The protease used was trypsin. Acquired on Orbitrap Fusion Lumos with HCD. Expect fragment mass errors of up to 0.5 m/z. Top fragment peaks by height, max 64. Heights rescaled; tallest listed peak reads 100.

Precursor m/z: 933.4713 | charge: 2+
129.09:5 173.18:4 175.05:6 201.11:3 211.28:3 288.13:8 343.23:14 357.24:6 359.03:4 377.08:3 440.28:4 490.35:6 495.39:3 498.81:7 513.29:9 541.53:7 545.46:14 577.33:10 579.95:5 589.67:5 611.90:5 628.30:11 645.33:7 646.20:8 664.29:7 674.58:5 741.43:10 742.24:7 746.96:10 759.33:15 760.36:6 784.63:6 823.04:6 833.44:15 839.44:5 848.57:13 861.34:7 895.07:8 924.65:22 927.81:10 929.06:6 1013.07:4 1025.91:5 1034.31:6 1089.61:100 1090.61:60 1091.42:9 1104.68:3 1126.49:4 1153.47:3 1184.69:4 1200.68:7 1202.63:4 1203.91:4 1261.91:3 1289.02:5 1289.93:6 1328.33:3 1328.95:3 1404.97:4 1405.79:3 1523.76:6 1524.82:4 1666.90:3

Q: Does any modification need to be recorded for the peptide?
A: No, nothing to report.

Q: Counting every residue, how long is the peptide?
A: Residue count: 19.

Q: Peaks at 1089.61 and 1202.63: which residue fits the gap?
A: The step is 113.02; leucine or isoleucine (L/I) has residue mass 113.08 and matches it.

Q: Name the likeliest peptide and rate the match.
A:
#1 SLSSSDSLPGSPTHGLPAR, probability 0.99

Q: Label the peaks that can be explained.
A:
* 1089.61 = y11
* 1090.61 = y11 13C
* 924.65 = precursor-H2O^2
* 759.33 = b8-H2O
* 833.44 = y17^2
* 343.23 = y3
* 545.46 = y11^2
* 848.57 = y8
* 577.33 = b6
* 513.29 = y5
* 288.13 = b3
* 646.20 = b7-H2O
* 664.29 = b7
* 645.33 = y13^2
* 175.05 = y1
* 357.24 = b4-H2O
* 1523.76 = b16
* 1202.63 = y12
* 1524.82 = b16 13C
* 173.18 = a2
* 1184.69 = y12-H2O
* 495.39 = y5-H2O
* 201.11 = b2

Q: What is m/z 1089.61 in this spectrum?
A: mz=1089.61; ion=y11; description=the last 11 residues (PGSPTHGLPAR), charge 1+